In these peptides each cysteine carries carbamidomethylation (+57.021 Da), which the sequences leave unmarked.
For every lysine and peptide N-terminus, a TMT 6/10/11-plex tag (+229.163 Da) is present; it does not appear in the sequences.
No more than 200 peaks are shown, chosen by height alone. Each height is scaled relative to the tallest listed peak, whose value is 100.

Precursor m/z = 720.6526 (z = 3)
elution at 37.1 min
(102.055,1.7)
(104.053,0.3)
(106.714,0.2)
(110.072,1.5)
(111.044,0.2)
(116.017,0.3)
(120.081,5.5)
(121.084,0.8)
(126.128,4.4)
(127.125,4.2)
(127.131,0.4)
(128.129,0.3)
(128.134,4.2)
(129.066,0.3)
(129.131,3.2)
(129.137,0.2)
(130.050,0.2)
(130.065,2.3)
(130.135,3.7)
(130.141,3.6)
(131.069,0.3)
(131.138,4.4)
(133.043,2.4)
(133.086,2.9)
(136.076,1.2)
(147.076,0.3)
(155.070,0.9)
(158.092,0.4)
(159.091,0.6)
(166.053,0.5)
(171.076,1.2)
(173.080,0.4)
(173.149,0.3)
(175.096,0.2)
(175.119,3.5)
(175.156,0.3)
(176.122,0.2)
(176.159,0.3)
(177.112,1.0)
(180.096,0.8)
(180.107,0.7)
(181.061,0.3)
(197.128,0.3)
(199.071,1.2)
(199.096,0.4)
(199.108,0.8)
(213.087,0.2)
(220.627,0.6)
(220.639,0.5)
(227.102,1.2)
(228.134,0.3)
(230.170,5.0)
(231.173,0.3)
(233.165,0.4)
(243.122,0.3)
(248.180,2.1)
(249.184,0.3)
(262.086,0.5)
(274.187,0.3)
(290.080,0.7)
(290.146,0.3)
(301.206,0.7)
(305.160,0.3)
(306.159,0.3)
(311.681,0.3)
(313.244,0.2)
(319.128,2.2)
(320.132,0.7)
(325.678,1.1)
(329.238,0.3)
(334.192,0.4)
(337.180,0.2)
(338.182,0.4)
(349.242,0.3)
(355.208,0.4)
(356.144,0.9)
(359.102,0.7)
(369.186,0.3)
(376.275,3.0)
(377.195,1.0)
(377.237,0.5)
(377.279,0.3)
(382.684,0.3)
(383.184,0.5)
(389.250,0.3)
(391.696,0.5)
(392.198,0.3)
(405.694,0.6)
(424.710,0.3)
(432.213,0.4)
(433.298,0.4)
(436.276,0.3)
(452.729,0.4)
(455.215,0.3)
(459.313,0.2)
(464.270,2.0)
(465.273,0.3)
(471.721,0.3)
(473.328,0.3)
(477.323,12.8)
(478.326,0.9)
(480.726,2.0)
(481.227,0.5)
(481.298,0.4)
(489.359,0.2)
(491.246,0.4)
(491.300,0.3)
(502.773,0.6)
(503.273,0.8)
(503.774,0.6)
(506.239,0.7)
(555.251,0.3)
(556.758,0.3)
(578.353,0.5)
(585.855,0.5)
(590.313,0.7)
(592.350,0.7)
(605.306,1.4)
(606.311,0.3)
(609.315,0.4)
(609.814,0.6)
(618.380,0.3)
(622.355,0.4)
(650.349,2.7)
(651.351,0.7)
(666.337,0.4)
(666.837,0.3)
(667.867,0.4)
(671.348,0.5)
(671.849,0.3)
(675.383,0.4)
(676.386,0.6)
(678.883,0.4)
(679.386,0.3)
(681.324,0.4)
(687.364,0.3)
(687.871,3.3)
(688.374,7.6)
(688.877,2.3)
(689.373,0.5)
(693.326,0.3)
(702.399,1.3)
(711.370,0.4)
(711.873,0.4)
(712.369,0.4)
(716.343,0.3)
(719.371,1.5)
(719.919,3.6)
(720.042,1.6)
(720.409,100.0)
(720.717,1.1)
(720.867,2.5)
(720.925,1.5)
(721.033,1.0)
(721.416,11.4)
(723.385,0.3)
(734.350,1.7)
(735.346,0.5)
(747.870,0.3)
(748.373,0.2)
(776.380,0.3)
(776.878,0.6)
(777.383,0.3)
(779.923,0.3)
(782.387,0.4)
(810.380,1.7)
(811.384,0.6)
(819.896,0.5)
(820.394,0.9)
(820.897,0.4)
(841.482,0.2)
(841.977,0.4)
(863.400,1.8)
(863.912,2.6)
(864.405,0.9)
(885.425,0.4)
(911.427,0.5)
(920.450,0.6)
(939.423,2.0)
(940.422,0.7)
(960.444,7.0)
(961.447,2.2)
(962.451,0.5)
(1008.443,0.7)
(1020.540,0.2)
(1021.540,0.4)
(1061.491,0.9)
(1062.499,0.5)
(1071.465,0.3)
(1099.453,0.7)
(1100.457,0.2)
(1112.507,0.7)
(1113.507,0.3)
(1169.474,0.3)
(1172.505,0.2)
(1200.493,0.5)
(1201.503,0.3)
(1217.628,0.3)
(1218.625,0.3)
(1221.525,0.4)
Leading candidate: AYWCECTPEEVEAMR - very strong
Mods: only the fixed ones | Formula: C89[13C]4H139N22[15N]O30S3 | Calculated monoisotopic mass: 2158.9325 Da | Explained intensity: 27% | Backbone bonds with an ion: 14 of 14 | Organism: Oceanidesulfovibrio marinus | Residues whose order the peaks leave open: none
Explained peaks: 102.055 Imm-E; 104.053 Imm-M; 126.128 reporter ion; 127.125 reporter ion; 127.131 reporter ion; 128.129 reporter ion; 128.134 reporter ion; 129.131 reporter ion; 129.137 reporter ion; 130.135 reporter ion; 130.141 reporter ion; 131.138 reporter ion; 133.043 Imm-C(cam); 136.076 Imm-Y; 158.092 y_1-NH3; 159.091 Imm-W; 175.119 y_1; 176.122 y_1 isotope; 230.170 cleaved tag; 231.173 cleaved tag isotope; 301.206 b_1; 306.159 y_2; 356.144 int(PEE); 377.195 y_3; 436.276 a_2; 455.215 int(PEEV); 464.270 b_2; 465.273 b_2 isotope; 471.721 y_8-H2O 2+; 480.726 y_8 2+; 481.227 y_8 2+ isotope; 506.239 y_4; 605.306 y_5; 606.311 y_5 isotope; 622.355 a_3; 650.349 b_3; 651.351 b_3 isotope; 716.343 y_6-H2O; 734.350 y_6; 782.387 a_4; 810.380 b_4; 811.384 b_4 isotope; 863.400 y_7; 864.405 y_7 isotope; 911.427 a_5; 939.423 b_5; 940.422 b_5 isotope; 960.444 y_8; 961.447 y_8 isotope; 962.451 y_8 2nd isotope; 1061.491 y_9; 1062.499 y_9 isotope; 1071.465 a_6; 1099.453 b_6; 1100.457 b_6 isotope; 1172.505 a_7; 1200.493 b_7; 1201.503 b_7 isotope; 1221.525 y_10

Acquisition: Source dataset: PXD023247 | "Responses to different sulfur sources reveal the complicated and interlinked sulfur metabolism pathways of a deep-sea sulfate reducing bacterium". Species of origin: Oceanidesulfovibrio marinus. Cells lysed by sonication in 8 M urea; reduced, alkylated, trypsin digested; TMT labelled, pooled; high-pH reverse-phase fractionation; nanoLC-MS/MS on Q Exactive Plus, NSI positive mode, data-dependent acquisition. Recorded for this sample: run type: fraction series; strain: CS1; material: cells. The digestion used trypsin. Fragmentation by HCD; spectra measured on Q Exactive Plus.